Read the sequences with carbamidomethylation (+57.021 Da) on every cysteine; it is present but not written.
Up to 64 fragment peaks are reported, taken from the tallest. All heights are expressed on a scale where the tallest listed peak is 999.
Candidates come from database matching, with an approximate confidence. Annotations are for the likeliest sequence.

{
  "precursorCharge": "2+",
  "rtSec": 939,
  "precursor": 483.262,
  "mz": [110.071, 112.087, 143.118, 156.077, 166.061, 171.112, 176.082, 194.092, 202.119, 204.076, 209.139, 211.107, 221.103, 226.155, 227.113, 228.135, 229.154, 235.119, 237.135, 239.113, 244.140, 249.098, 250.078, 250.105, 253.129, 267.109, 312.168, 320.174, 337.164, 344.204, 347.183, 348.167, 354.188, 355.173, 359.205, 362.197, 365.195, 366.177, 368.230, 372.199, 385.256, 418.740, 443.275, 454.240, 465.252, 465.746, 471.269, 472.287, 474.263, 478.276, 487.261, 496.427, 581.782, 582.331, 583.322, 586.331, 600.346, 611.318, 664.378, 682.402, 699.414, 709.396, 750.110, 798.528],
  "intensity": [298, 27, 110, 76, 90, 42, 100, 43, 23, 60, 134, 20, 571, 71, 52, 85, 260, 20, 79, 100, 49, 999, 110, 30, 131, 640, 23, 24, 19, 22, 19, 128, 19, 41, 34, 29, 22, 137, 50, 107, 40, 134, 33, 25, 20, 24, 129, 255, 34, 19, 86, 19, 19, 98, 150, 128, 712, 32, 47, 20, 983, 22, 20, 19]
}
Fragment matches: {"229.15": "y2", "385.26": "y3", "472.29": "y4", "600.35": "y5", "699.41": "y6", "418.74": "y7^2+", "267.11": "b2", "366.18": "b3", "368.23": "y3-NH3", "228.14": "y4-NH3^2+", "582.33": "y5-H2O", "583.32": "y5-NH3", "249.10": "b2-H2O", "348.17": "b3-H2O", "239.11": "a2", "209.14": "internal HV-CO", "237.14": "internal HV", "244.14": "internal SR", "354.19": "internal QSR-H2O", "365.20": "internal HVQ", "372.20": "internal QSR", "471.27": "internal VQSR", "110.07": "immonium H", "112.09": "immonium R-NH3"}
Ranked matches:
- EHVQSRPL [99%]
Formula: C41H68N14O13; Calculated mass: 964.5090 Da; Neutral mass: 964.509 Da

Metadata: Sample conditions: run type: standard. Ions fragmented via HCD. The sample consists of synthetic peptides.